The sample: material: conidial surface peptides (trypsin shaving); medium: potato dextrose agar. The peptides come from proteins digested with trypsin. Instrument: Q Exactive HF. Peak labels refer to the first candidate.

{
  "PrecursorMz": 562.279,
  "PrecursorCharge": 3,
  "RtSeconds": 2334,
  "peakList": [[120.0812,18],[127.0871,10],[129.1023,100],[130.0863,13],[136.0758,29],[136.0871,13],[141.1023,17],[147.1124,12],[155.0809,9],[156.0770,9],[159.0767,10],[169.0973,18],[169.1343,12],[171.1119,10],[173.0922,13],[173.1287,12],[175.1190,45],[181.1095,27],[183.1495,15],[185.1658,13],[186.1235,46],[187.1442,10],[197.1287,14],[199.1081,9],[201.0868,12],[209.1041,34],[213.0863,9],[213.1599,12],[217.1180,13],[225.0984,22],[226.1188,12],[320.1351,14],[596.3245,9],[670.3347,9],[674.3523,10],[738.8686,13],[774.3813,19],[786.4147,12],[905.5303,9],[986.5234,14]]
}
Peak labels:
175.1190: y1
674.3523: y12++
738.8686: y13++
774.3813: y14++
209.1041: b2
786.4147: y6-NH3
986.5234: y8-NH3
320.1351: b3-H2O
181.1095: a2
Putative IDs:
- HAEESGASITRELER (prob. 0.90)
Theoretical neutral mass: 1683.8176 Da
Explained intensity: 27%
Bond coverage: 4 of 14
Protein: Large ribosomal subunit protein uL3 (NFIA_087080, A1DH95)